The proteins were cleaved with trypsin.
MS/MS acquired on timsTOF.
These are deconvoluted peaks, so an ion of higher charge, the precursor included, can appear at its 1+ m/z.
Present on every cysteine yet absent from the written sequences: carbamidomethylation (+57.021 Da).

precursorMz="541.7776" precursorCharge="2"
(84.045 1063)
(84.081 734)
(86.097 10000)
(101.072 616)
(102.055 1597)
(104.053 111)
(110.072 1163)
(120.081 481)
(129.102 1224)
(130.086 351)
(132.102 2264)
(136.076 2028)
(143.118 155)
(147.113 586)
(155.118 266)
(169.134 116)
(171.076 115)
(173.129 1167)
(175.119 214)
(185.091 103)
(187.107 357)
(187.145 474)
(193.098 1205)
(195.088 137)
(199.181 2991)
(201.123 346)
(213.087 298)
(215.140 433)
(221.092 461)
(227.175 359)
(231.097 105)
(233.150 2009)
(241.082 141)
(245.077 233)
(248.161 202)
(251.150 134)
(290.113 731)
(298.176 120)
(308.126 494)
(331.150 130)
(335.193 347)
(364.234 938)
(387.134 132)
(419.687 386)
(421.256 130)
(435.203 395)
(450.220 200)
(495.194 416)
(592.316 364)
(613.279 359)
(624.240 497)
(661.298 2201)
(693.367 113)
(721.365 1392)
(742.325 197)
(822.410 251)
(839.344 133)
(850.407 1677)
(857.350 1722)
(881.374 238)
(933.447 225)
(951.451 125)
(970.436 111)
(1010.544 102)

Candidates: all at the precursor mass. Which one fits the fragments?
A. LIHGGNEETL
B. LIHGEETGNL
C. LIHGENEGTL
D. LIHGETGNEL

Answer: A
Matched fragment ions of the b and y series: 9 for A, 5 for B, 7 for C and 6 for D.

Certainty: 0.99
Annotation: imm L/I at 86.097; a2 at 199.181; y1 at 132.102; y2 at 233.150; b8 at 850.407; imm E at 102.055; b7 at 721.365; imm H at 110.072; imm E-H2O at 84.045; b3 at 364.234; y2-H2O at 215.140; y8-H2O^2 at 419.687; b6 at 592.316; b2 at 227.175; int ET-H2O at 213.087; a8 at 822.410; b9-H2O at 933.447; int HG at 195.088; int IH at 251.150; b4 at 421.256; b9 at 951.451; a7 at 693.367; int ET at 231.097